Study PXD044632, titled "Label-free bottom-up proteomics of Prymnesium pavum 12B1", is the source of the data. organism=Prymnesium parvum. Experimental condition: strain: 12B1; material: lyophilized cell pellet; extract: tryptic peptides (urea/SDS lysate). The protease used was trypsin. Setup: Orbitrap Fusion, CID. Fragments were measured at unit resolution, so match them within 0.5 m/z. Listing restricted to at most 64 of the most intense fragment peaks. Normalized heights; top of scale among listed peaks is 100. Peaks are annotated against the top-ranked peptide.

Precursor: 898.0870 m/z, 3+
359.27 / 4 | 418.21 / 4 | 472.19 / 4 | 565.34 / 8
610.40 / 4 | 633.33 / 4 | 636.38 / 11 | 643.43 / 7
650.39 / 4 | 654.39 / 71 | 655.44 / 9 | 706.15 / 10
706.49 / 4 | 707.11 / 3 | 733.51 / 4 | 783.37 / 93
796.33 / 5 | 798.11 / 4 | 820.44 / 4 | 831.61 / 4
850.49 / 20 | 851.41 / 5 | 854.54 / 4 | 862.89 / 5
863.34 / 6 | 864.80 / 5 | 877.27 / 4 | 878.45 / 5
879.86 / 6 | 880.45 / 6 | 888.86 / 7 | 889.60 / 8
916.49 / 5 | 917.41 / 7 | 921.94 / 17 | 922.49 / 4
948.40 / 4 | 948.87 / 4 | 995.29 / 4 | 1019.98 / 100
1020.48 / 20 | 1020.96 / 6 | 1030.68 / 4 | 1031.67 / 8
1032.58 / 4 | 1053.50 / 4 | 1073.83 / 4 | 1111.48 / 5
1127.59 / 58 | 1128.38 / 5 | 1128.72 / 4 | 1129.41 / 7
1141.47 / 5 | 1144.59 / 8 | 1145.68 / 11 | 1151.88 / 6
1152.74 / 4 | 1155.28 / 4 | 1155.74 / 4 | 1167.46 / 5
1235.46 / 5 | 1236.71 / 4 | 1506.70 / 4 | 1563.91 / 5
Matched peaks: 418.21 (y4) | 472.19 (y5-NH3) | 565.34 (y10++) | 636.38 (b6-H2O) | 654.39 (b6) | 655.44 (b6 isotope) | 706.15 (y7 or y13++) | 783.37 (y15++) | 850.49 (b8) | 864.80 (y16++) | 921.94 (y18++) | 1019.98 (y20++) | 1111.48 (y10-H2O) | 1127.59 (b11) | 1129.41 (y10) | 1141.47 (y22++) | 1506.70 (b15) | 1563.91 (b16)
Match: VTPLGWPVGGYPGPQGPYYC(cam)GAGADR 90%
Mods: carbamidomethylation on C20 | Elemental formula: C123H174N32O35S | Theoretical neutral mass: 2691.2540 Da | Precursor mass error: -5.5 ppm | Explained intensity: 64% | Backbone bonds with an ion: 8 of 25 | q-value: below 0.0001 | From protein: Glutamine synthetase (AB1Y20_018970, A0AB34JR10) | Location: 169-194 | Protein's organism: Prymnesium parvum